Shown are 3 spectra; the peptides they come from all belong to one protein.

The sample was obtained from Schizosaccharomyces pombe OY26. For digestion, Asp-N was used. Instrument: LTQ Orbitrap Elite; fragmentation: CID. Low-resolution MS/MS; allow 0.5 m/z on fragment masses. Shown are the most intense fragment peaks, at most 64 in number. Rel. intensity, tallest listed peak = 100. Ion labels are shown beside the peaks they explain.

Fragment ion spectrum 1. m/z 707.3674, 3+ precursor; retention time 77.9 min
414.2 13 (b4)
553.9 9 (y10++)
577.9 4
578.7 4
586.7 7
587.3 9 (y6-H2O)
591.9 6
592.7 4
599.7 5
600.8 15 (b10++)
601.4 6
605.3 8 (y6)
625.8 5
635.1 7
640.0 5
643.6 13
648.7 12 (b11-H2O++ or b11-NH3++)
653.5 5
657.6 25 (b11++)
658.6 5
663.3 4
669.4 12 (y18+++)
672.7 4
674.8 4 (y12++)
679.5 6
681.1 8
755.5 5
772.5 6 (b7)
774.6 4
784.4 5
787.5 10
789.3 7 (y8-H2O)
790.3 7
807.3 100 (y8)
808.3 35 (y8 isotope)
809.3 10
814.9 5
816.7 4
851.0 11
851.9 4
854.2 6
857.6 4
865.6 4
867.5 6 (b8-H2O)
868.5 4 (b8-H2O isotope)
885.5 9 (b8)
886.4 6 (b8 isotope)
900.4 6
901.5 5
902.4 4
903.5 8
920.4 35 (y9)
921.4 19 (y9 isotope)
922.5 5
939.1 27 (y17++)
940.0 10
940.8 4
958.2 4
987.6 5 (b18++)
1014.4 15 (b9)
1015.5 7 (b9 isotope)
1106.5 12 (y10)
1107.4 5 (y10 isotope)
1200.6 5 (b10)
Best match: DKAVKETIEWLDSNTTAAK 99%

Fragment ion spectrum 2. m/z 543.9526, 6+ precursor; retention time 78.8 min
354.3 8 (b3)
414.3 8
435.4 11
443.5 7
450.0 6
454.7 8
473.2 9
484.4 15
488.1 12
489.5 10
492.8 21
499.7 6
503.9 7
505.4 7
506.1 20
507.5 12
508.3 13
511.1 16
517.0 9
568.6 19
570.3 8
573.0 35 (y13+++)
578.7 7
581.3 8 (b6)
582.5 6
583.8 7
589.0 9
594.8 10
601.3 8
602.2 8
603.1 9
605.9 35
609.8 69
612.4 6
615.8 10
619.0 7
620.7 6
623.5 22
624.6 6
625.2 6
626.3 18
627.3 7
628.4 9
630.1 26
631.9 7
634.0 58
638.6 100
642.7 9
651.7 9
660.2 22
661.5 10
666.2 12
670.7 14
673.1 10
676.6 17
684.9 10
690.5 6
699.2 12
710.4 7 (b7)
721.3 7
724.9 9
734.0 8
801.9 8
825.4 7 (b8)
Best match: DTHLGGEDFDSRLVNHFIQEFKRKNKK 99%

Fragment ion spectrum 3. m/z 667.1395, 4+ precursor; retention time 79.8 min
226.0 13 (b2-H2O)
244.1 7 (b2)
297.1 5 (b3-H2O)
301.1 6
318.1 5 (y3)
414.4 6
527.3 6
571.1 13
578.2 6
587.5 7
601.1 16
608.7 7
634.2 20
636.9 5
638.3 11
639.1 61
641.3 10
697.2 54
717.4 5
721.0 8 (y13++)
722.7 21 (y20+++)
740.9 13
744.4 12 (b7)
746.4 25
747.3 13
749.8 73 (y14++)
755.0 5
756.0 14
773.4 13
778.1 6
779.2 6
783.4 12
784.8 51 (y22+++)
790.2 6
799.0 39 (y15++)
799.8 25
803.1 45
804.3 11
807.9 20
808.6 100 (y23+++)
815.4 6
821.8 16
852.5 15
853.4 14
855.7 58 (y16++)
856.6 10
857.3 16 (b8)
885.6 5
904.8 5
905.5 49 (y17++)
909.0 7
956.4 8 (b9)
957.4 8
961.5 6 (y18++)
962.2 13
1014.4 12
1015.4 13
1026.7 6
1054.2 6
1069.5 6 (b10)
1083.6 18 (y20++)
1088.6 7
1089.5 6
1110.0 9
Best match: DKASVNEIVLVGGSTRIPRVQKLVS 99%

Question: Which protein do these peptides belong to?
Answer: Probable heat shock protein ssa2 (ssa2, O59855).

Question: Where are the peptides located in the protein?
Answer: DTHLGGEDFDSRLVNHFIQEFKRKNKK (223-249), DKASVNEIVLVGGSTRIPRVQKLVS (325-349), DKAVKETIEWLDSNTTAAK (569-587).

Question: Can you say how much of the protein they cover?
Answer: Coverage: 71 of 647 residues, 11%.